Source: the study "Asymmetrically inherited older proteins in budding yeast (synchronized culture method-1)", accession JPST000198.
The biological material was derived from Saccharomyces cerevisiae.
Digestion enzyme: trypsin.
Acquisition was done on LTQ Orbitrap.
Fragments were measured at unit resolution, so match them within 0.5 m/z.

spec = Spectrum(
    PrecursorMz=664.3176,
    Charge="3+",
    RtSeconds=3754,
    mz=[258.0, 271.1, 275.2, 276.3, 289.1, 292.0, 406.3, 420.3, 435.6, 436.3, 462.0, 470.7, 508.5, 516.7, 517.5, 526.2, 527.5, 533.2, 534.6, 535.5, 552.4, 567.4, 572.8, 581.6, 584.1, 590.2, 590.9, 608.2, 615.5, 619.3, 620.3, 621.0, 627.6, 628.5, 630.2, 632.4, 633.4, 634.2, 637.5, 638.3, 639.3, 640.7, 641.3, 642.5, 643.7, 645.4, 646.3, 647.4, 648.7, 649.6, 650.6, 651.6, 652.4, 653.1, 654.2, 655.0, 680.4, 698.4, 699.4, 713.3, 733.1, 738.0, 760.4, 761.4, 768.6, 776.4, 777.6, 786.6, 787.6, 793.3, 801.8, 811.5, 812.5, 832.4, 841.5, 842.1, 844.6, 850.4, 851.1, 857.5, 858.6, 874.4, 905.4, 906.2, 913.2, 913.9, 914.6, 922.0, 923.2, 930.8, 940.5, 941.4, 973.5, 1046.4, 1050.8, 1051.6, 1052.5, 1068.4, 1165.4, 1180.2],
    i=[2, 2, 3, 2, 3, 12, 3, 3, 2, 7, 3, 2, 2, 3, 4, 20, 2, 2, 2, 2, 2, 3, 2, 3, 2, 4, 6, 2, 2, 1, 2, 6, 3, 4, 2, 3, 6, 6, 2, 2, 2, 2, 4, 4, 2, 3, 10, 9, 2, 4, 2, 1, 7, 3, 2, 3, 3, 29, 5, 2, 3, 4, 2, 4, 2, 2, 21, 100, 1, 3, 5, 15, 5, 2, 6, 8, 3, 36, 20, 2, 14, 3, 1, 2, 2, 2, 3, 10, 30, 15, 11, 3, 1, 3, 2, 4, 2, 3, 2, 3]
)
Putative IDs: {"MC[Carbamidomethyl]KPGTTFQELGDHIEK": "firm, 99%"}
Modifications: carbamidomethylation on C2; Error: +1.1 ppm; Intensity explained: 56%; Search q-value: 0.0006; Protein's organism: Saccharomyces cerevisiae; Residues whose order the peaks leave open: G5-T7, D13-H14, E16-K17
Assigned peaks:
- 292.0: b2
- 470.7: y8++
- 526.2: y4 or b9++
- 608.2: y10++
- 641.3: y5
- 698.4: y6
- 699.4: y6 isotope
- 738.0: y13++
- 777.6: y14-H2O++
- 786.6: y14++
- 801.8: b14++
- 811.5: y7
- 812.5: y7 isotope
- 850.4: y15++
- 858.6: b15++
- 923.2: b16++ or b8
- 930.8: y16++
- 940.5: y8
- 941.4: y8 isotope
- 1068.4: y9